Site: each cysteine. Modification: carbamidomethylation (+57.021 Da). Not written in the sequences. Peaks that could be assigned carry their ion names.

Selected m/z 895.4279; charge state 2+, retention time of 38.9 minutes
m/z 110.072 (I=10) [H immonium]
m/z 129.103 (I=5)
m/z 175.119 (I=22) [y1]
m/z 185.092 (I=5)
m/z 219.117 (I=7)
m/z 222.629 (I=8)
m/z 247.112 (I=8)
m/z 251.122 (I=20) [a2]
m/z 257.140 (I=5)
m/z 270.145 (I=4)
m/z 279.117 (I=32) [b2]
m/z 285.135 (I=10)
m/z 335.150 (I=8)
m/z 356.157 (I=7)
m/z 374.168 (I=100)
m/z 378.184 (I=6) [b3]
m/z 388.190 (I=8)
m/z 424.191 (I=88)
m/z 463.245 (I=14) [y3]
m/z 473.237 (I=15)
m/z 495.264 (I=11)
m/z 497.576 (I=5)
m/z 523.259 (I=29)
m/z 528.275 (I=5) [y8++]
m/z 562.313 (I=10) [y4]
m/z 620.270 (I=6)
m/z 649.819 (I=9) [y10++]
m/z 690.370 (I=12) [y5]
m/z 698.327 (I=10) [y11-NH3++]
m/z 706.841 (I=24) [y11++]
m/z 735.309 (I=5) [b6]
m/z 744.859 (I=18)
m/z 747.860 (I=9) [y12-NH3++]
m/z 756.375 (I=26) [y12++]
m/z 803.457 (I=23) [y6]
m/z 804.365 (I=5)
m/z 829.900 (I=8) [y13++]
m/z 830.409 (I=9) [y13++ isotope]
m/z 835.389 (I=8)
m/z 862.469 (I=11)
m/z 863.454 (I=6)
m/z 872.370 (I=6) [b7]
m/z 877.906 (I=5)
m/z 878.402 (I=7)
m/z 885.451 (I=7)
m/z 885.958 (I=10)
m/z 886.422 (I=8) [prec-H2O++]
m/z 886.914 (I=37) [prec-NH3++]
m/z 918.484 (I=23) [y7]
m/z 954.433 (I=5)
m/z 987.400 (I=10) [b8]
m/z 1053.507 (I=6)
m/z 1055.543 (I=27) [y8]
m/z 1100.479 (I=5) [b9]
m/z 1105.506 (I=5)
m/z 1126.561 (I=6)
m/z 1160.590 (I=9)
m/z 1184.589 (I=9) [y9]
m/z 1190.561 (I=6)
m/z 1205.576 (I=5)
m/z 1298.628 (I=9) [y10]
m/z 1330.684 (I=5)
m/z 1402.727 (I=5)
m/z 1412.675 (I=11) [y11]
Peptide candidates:
  MFVNNEHDLQVCKR [99%]
Monoisotopic mass: 1788.8400 Da; Cleavages seen: 12 of 13; Protein match: AP2-associated protein kinase 1 (AAK1, Q2M2I8); Precursor neutral mass: 1788.841 Da; Order taken from the database: C12-K13

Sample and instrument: Sampled organism(s): Homo sapiens. For digestion, trypsin was used. Fragmentation method: HCD.